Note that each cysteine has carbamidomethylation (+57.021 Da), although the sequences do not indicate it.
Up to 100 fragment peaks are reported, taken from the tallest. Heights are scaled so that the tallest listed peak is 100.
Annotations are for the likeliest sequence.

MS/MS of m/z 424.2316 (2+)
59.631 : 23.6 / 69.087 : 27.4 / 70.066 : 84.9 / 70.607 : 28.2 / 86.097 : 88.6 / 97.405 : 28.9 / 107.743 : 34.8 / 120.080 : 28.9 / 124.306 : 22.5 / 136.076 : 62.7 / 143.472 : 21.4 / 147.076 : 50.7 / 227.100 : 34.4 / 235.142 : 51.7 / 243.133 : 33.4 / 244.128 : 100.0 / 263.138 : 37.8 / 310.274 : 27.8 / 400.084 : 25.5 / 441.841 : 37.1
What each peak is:
147.076  y_1 +Q
244.128  y_2 +P
263.138  b_2 +YV
227.100  y_2-17
235.142  a_2
243.133  LE internal
70.066  Imm-P
86.097  Imm-L/I
136.076  Imm-Y
Putative peptide: YVLEVPQ (confidence 0.90)
PTMs: none; Error: -0.1 ppm; Explained intensity: 64%; Cleavages seen: 3 of 6; From protein: alcohol dehydrogenase (ASPBRDRAFT_58052, A0A1L9UAX2); Protein positions: 344-350; Organism: Aspergillus brasiliensis; Observed mass: 846.449 Da; Order not shown by the fragments: Y1-V2, L3-V5

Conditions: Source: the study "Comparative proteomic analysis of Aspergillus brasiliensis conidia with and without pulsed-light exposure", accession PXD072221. Species of origin: Aspergillus brasiliensis CBS 101740. Sample conditions: strain: CBS 101740; material: conidia; treatment: untreated control; dose: 0 J/cm2. Peptides were produced with trypsin as the protease. Instrument: Q Exactive HF.